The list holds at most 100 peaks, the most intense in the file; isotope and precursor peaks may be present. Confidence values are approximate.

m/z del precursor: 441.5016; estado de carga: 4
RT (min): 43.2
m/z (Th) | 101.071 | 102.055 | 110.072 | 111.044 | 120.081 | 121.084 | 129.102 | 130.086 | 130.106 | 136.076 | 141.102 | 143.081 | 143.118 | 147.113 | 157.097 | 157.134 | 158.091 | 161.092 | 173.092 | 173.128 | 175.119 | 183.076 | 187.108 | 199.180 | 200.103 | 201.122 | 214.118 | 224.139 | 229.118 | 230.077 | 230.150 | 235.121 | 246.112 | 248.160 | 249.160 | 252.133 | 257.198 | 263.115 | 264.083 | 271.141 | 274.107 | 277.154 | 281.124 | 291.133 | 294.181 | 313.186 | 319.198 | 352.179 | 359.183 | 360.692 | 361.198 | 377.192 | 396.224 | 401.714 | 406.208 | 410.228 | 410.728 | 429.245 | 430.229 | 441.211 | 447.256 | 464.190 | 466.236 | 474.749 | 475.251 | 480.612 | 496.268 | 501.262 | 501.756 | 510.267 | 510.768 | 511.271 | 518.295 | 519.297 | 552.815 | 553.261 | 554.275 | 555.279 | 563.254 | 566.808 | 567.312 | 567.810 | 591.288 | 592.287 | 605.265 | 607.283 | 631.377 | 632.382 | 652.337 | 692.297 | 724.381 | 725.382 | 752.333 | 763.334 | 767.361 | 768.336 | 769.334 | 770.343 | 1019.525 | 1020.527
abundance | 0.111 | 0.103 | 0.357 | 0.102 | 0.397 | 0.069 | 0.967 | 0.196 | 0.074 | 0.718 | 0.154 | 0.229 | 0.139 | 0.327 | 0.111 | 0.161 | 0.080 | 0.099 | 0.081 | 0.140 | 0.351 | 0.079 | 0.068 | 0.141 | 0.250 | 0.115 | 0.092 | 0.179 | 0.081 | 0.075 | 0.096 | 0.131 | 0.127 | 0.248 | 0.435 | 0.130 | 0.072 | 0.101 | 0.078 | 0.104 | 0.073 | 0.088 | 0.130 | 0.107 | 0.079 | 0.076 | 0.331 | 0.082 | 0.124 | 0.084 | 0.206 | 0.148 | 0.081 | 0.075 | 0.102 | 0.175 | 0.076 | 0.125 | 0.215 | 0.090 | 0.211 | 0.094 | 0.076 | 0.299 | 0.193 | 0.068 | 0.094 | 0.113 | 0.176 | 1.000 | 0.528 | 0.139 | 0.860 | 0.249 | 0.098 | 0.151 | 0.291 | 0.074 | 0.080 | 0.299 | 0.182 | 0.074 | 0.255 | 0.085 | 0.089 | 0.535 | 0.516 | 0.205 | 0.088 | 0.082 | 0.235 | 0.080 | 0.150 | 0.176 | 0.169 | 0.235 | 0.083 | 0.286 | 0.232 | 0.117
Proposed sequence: KKPHNDVEAIIAQATK
Certainty: 99%
Not ruled out: none found
Chemical formula: C77H131N23O24 | Calculated mass: 1761.9737 Da | Precursor error: +2.0 ppm | Bonds covered: 11 of 15 | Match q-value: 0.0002 | Source protein: Protein penguin (peng, O61345) | Species: Drosophila melanogaster | Order not fixed by the main ion series: P3-D6
Peak identities: 510.267 b9++; 129.102 b2++; 518.295 y5+; 510.768 b9++ iso1; 631.377 y6+; 110.072 immonium H; 319.198 y3+; 147.113 y1+; 566.808 b10++; 474.749 b8++; 200.103 internal-AQ; 519.297 y5+ iso1; 248.160 y2+; 1019.525 b9+; 430.229 y4-NH3+; 447.256 y4+; 632.382 y6+ iso1; 130.086 y1-NH3+; 475.251 b8++ iso1; 567.312 b10++ iso1; 501.756 b9-NH3++; 410.228 b7++; 511.271 b9++ iso2; 235.121 internal-PH; 429.245 y4-H2O+; 1020.527 b9+ iso1; 201.122 internal-VE-CO; 501.262 y5-NH3+; 101.071 immonium Q; 271.141 internal-AQA; 102.055 immonium E; 230.150 y2-H2O+; 464.190 internal-PHND; 360.692 b6++; 352.179 b6-NH3++; 692.297 internal-PHNDVE; 173.092 internal-AT; 229.118 internal-VE; 563.254 internal-PHNDV; 410.728 b7++ iso1; 313.186 internal-IAQ; 466.236 b8-NH3++; 401.714 b7-NH3++; 230.077 internal-ND; 567.810 b10++ iso2; 257.198 b2+

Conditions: The sample originates from Drosophila melanogaster. The proteins were cleaved with trypsin. Measured on Q Exactive (HCD).